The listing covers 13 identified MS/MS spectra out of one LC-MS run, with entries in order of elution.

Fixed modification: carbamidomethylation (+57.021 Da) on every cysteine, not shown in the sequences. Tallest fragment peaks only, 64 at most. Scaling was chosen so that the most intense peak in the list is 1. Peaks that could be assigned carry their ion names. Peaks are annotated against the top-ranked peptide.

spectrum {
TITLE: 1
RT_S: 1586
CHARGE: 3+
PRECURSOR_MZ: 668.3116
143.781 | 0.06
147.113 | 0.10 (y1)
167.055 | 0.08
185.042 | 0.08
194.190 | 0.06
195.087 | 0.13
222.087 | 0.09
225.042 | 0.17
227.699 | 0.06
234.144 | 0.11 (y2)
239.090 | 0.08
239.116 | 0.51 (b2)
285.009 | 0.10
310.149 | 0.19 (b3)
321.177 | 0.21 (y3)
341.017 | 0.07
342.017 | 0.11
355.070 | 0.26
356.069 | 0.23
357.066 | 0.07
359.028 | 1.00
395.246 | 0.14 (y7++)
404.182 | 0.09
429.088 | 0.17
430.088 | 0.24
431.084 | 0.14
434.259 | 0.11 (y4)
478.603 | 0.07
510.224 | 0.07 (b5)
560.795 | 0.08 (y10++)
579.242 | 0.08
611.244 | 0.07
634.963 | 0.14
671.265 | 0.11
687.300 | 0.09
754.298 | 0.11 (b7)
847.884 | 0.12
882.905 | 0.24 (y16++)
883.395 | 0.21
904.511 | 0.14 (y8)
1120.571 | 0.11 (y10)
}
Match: THAAEDEESEDNKLLSSK (confidence 99%)
Modifications: none
Elemental formula: C81H131N23O36
Precursor error: +0.1 ppm
Order taken from the database: T1-H2, A4-E5, D6-E7, S9-E10, N12-L14

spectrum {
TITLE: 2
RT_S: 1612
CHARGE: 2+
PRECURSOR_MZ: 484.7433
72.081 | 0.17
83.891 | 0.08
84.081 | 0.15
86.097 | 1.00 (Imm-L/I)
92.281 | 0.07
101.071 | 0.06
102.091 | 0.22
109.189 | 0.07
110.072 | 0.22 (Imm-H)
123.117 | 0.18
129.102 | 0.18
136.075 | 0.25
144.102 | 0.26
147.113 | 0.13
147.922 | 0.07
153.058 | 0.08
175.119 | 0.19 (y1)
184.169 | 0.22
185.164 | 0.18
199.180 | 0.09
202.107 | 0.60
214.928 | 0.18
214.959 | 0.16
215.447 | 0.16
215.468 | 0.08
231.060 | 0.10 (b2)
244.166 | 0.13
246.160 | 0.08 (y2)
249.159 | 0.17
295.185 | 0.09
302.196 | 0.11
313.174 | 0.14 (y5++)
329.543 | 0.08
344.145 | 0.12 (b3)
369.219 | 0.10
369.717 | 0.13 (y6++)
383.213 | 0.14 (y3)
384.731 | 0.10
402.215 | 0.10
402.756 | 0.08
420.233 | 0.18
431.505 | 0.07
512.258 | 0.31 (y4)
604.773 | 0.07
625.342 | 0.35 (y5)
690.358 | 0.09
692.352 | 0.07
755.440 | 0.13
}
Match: DDIIEHAR (confidence 99%)
Modifications: none
Elemental formula: C40H65N13O15
Precursor error: -0.3 ppm
Order taken from the database: none

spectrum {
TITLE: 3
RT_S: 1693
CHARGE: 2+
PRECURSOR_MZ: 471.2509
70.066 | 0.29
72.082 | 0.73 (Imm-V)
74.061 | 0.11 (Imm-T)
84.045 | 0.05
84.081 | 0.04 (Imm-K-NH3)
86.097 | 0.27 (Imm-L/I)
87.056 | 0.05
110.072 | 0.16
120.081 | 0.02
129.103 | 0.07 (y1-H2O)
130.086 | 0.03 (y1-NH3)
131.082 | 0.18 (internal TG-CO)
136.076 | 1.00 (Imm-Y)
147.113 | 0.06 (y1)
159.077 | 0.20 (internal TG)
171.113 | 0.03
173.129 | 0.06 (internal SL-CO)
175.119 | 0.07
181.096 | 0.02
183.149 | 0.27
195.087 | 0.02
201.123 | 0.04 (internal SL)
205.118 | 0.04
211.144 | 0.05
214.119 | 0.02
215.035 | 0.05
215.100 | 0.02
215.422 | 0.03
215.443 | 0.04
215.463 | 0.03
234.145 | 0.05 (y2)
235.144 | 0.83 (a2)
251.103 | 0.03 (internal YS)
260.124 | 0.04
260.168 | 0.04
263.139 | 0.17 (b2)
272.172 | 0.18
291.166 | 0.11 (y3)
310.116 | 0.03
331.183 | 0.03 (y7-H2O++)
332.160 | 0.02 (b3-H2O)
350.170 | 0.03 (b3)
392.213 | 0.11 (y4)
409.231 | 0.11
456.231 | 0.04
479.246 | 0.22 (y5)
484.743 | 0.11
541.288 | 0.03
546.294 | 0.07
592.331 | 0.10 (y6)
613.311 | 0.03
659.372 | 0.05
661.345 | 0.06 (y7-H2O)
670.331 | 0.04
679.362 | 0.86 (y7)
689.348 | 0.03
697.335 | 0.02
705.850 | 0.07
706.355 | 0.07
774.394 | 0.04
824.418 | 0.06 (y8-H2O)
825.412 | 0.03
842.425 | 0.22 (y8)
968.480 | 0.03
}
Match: VYSLSTGSK (confidence 99%)
Modifications: none
Elemental formula: C41H68N10O15
Precursor error: +0.7 ppm
Order taken from the database: none

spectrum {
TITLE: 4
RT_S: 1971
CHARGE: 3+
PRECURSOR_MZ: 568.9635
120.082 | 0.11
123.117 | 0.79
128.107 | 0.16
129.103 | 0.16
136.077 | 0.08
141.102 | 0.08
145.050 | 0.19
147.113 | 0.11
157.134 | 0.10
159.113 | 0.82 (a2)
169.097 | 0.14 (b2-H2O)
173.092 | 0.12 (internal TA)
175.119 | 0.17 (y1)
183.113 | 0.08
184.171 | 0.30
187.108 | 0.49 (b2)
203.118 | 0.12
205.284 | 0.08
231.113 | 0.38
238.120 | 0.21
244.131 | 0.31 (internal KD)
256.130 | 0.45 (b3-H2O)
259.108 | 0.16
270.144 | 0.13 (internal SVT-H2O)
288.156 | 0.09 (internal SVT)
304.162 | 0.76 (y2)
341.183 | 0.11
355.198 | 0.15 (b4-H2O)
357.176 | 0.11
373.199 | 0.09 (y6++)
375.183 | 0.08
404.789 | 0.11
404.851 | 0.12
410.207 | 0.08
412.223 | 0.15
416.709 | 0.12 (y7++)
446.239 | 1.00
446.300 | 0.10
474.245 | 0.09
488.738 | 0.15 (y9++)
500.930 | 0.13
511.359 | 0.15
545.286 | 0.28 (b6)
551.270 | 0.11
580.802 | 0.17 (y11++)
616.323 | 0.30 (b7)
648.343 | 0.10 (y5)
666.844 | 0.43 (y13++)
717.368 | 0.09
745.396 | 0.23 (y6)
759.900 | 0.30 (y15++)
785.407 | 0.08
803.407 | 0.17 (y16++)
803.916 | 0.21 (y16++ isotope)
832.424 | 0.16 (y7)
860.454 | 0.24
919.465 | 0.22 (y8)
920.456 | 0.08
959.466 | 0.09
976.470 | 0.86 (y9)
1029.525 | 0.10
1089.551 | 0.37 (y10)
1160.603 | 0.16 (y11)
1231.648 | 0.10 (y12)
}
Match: VSSVTAAIGSSPTKDER (confidence 99%)
Modifications: none
Elemental formula: C70H121N21O28
Precursor error: -0.2 ppm
Order taken from the database: S3-V4, T13-D15

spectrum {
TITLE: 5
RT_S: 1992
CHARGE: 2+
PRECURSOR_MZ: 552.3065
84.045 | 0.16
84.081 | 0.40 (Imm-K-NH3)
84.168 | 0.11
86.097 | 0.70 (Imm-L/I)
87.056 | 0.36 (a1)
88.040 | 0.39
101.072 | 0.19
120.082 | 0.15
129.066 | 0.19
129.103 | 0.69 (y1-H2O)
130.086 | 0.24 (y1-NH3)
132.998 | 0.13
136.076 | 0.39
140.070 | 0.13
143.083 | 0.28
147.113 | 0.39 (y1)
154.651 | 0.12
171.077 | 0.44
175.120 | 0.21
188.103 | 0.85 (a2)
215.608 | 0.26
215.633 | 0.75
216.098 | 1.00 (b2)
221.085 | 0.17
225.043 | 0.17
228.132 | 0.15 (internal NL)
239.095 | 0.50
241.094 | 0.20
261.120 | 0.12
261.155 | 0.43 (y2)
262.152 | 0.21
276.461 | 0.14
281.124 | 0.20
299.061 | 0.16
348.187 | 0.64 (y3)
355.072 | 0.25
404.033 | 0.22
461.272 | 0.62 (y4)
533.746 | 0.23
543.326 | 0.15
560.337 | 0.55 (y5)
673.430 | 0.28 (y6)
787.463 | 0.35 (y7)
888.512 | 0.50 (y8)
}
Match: NTTNLVLSNK (confidence 99%)
Modifications: none
Elemental formula: C46H82N14O17
Precursor error: +0.2 ppm
Order taken from the database: N1-T2

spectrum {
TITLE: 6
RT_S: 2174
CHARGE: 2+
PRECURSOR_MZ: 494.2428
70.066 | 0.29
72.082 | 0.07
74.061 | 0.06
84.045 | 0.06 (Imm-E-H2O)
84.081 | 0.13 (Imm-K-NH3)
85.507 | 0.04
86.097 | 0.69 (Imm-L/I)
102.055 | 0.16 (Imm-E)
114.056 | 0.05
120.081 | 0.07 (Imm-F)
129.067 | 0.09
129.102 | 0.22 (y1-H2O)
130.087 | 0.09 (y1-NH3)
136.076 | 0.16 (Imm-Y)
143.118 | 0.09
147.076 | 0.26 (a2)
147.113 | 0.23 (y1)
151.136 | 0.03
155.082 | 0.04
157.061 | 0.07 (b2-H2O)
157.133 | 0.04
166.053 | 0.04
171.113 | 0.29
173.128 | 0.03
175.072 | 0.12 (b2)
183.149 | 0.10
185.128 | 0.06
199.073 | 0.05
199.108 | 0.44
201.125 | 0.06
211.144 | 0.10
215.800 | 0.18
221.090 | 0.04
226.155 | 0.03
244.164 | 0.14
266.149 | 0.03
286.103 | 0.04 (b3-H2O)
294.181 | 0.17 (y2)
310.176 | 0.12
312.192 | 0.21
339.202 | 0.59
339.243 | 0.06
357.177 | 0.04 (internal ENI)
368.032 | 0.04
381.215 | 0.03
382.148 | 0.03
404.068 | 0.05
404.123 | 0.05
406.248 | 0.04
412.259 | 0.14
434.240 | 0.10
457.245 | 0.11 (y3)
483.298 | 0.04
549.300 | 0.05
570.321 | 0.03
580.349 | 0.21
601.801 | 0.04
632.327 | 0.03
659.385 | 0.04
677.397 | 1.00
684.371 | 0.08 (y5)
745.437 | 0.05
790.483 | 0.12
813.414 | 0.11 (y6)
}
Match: SSENIYFK (confidence 99%)
Modifications: none
Elemental formula: C45H66N10O15
Precursor error: +0.1 ppm
Order taken from the database: N4-I5

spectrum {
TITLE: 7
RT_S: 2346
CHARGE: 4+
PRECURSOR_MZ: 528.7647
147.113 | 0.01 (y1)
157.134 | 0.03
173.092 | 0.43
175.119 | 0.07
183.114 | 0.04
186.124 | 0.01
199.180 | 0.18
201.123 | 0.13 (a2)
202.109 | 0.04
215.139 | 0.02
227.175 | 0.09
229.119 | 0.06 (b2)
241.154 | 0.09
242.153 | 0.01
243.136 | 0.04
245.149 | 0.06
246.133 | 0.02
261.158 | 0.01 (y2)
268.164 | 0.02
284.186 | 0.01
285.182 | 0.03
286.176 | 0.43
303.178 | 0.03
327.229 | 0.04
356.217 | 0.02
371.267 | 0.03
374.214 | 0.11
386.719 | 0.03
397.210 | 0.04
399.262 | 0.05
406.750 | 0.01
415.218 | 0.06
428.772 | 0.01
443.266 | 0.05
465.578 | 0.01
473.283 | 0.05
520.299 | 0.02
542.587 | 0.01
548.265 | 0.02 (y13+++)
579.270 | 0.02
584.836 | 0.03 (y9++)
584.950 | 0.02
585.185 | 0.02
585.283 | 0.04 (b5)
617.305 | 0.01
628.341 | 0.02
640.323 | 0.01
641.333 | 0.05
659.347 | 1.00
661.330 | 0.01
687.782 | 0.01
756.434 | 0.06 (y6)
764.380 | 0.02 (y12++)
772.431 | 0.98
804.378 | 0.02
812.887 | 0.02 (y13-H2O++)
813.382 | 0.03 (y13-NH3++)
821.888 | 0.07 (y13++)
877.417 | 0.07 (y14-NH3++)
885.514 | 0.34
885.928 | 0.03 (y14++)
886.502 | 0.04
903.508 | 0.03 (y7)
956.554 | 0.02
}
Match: LDLQDDEDHKFPIRENK (confidence 90%)
Modifications: none
Elemental formula: C91H142N26O32
Precursor error: +0.6 ppm
Order taken from the database: L1-D2, D6-D8, H9-K10, P12-E15

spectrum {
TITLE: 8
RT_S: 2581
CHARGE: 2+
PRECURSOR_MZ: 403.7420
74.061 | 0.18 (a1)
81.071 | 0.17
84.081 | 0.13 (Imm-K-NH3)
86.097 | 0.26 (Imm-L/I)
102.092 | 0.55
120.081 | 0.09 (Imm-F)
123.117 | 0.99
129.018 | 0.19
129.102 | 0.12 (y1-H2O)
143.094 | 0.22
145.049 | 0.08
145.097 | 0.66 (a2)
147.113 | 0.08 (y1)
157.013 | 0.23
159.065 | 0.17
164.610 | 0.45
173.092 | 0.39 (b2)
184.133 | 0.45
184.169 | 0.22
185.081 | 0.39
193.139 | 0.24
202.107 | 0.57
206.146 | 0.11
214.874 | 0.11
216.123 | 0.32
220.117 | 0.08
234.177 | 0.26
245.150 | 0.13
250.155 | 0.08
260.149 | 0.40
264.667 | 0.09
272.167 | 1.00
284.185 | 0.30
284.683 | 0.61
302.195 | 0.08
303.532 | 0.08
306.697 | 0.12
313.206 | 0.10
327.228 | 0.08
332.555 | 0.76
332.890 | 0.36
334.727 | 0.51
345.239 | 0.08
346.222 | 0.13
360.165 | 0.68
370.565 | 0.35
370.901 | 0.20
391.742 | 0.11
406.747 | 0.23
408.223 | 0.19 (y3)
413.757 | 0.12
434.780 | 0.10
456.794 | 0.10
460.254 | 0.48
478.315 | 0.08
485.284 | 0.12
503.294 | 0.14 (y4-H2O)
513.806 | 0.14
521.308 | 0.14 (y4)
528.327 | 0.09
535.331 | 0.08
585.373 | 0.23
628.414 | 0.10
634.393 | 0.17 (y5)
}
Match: TALLFNK (confidence 90%)
Modifications: none
Elemental formula: C38H63N9O10
Precursor error: -0.4 ppm
Order taken from the database: T1-A2, F5-N6

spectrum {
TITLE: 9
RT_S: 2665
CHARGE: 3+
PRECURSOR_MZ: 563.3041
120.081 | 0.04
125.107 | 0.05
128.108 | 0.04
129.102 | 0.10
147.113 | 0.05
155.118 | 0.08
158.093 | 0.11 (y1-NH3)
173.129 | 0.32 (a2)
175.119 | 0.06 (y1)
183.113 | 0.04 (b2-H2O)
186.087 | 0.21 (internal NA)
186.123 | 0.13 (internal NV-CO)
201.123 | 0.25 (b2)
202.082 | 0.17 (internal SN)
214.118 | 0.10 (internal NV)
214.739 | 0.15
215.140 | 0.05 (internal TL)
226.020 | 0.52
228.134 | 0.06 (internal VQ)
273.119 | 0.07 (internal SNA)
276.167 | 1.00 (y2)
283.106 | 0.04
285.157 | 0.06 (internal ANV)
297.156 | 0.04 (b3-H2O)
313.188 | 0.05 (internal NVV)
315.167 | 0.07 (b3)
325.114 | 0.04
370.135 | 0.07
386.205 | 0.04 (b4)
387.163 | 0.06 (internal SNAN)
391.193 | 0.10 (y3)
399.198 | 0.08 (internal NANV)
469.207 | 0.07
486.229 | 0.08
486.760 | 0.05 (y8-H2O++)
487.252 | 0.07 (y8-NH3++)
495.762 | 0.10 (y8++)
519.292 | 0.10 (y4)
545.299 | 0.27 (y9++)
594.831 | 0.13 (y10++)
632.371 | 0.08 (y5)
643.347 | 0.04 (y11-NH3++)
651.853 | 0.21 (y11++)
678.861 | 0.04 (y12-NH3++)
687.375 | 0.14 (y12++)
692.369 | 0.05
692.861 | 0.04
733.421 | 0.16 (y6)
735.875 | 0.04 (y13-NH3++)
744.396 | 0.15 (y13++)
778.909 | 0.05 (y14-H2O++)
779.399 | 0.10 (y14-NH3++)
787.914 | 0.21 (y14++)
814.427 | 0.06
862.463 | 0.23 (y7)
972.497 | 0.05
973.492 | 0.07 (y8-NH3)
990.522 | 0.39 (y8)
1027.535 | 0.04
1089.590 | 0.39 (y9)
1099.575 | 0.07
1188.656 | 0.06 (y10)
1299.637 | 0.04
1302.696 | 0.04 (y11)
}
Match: LSNANVVQETLKDTR (confidence 99%)
Modifications: none
Elemental formula: C70H122N22O26
Precursor error: +0.2 ppm
Order taken from the database: none

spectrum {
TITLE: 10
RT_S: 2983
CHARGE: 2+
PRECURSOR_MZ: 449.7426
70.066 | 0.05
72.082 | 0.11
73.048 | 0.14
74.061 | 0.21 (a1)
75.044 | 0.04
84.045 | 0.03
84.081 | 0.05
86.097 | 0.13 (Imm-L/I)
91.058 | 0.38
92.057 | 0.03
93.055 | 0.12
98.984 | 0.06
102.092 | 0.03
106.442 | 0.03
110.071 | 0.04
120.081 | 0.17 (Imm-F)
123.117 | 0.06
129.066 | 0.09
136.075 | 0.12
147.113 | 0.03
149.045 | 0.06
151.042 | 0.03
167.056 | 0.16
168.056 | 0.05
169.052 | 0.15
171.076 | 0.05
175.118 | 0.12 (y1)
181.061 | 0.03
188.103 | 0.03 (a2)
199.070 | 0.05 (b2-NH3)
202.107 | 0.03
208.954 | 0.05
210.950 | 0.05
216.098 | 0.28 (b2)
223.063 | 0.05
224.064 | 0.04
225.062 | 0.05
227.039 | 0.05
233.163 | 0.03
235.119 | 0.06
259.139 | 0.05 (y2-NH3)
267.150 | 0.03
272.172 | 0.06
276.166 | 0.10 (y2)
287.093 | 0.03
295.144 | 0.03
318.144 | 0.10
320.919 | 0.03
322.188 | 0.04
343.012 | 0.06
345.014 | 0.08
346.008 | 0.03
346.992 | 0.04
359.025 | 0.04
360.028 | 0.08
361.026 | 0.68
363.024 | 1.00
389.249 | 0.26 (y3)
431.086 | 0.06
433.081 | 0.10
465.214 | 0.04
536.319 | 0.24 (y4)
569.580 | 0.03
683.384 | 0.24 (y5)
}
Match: TNFFITR (confidence 95%)
Modifications: none
Elemental formula: C42H63N11O11
Precursor error: -0.2 ppm
Order taken from the database: T1-N2

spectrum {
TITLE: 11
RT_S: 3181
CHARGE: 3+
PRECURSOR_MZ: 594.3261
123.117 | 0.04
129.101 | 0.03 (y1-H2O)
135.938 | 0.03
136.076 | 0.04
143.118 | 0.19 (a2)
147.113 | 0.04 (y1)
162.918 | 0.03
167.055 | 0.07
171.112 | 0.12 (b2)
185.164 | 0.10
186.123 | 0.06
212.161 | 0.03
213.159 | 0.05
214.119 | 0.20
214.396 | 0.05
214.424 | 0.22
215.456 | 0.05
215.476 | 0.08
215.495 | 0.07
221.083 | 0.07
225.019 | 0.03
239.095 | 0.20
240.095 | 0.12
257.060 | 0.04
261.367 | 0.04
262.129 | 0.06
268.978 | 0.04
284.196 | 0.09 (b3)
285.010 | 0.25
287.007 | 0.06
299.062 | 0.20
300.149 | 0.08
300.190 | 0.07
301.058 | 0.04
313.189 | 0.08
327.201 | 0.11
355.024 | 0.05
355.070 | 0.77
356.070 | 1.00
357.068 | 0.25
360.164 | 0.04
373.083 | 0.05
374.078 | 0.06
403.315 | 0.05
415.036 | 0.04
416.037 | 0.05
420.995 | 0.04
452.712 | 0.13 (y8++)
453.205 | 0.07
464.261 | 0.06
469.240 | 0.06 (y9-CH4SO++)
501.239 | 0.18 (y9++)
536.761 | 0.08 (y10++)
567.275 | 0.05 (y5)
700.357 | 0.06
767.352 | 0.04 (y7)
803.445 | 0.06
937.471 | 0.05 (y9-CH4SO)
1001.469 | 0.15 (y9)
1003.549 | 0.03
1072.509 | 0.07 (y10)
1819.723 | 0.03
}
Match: GIIVNVIAPHAETAM(+15.99)TK (confidence 99%)
Modifications: oxidation on M15
Elemental formula: C78H133N21O24S
Precursor error: +0.7 ppm
Order taken from the database: G1-I2, V4-I7, A11-E12, T13-T16

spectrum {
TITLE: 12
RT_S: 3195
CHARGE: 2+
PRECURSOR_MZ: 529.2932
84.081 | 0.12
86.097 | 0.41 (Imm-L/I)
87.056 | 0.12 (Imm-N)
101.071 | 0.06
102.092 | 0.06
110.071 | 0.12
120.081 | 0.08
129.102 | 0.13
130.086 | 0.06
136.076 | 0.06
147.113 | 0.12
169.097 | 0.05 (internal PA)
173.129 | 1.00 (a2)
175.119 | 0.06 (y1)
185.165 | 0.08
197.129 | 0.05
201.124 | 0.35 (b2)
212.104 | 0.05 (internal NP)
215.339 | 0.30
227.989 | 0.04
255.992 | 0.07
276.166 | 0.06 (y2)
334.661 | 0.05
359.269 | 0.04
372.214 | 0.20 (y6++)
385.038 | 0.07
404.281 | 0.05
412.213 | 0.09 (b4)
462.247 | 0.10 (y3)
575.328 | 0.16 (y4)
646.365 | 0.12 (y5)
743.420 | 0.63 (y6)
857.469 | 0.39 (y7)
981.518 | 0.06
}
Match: SINPAIWTR (confidence 99%)
Modifications: none
Elemental formula: C48H76N14O13
Precursor error: +0.2 ppm
Order taken from the database: S1-I2

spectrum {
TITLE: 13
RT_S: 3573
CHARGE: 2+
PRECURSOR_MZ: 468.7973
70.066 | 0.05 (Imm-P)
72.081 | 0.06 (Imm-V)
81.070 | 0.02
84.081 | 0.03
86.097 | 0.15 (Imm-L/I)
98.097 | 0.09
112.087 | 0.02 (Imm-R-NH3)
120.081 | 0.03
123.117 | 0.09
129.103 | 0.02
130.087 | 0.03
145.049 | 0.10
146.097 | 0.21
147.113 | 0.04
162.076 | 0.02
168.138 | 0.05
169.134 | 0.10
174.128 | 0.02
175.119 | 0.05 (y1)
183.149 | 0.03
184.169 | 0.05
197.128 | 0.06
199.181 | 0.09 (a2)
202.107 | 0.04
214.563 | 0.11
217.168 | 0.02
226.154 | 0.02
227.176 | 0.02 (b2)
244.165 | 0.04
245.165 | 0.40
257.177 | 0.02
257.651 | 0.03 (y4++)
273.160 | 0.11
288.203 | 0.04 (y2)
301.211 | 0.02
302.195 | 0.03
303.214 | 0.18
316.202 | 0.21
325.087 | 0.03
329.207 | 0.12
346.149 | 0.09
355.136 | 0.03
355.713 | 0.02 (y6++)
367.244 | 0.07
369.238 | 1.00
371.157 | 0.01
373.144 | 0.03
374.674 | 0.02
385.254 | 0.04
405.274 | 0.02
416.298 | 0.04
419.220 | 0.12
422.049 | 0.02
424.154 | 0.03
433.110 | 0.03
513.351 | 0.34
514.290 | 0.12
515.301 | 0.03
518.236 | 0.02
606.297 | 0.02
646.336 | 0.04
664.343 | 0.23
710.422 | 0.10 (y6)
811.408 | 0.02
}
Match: ILPVPELR (confidence 90%)
Modifications: none
Elemental formula: C44H77N11O11
Precursor error: -0.4 ppm
Order taken from the database: P3-V4, P5-E6

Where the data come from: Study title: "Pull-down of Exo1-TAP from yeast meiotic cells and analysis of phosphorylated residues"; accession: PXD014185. The sample derives from Saccharomyces cerevisiae. TAP pull-down on IgG magnetic beads with benzonase, SDS-PAGE, Exo1-TAP band excised, in-gel trypsin/LysC digestion; nanoLC C18 91 min gradient, Q Exactive HF-X, top20 HCD DDA. Experimental condition: strain: VBD2070; material: meiotic cells; genotype: ndt80 deletion, Exo1-TAP, inducible CDC5; treatment: CDC5 induction; time: 8 h 15 min in meiosis (1 h 15 min after CDC5 induction); medium: sporulation medium; extract: Exo1-TAP pull-down, excised gel band. Protease for the digest: trypsin. Instrument and fragmentation method: Q Exactive HF-X, HCD.